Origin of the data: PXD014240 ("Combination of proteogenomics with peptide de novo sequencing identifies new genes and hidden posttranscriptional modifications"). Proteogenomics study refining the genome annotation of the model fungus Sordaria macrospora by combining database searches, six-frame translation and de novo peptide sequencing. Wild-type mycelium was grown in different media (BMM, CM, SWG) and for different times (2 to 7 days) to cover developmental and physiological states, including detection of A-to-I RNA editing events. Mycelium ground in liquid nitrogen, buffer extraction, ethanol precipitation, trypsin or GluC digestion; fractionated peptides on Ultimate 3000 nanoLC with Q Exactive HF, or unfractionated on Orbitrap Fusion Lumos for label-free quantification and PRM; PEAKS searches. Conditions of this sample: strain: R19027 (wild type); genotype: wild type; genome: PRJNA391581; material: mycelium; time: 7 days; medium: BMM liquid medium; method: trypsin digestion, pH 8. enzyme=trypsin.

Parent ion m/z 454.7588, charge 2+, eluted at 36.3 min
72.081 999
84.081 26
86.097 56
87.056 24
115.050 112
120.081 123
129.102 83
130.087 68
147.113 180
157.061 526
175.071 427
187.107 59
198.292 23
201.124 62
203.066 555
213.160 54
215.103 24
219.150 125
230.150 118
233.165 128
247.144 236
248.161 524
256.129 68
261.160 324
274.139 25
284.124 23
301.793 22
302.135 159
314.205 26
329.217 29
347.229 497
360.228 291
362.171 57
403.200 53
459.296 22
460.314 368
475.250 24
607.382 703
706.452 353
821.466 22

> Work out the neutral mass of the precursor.
Computed: 907.503 Da. Method: (m/z − 1.00728) × 2.

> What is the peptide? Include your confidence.
SDVFIVTK, confident

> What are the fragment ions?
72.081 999 imm V
84.081 26 imm K-NH3
86.097 56 imm L/I
87.056 24 unknown
115.050 112 unknown
120.081 123 imm F
129.102 83 y1-H2O
130.087 68 y1-NH3
147.113 180 y1
157.061 526 unknown
175.071 427 a2
187.107 59 int DV-CO
198.292 23 unknown
201.124 62 int VT
203.066 555 b2
213.160 54 int IV
215.103 24 int DV
219.150 125 int VF-CO
230.150 118 y2-H2O
233.165 128 int FI-CO
247.144 236 int VF
248.161 524 y2
256.129 68 unknown
261.160 324 int FI
274.139 25 a3
284.124 23 b3-H2O
301.793 22 unknown
302.135 159 b3
314.205 26 int IVT
329.217 29 y3-H2O
347.229 497 y3
360.228 291 int VFI
362.171 57 int DVF
403.200 53 unknown
459.296 22 int VFIV
460.314 368 y4
475.250 24 unknown
607.382 703 y5
706.452 353 y6
821.466 22 unknown

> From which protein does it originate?
NADP-dependent oxidoreductase domain-containing protein (SMACR_03307, A0A8S9A1J7), residues 89 to 96.

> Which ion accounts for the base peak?
At m/z 72.081 the ion is imm V, which denotes the immonium ion of valine.

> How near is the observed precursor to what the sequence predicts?
Against the calculated m/z of 454.7580, the error is +1.7 ppm.

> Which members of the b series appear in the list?
b2 and b3.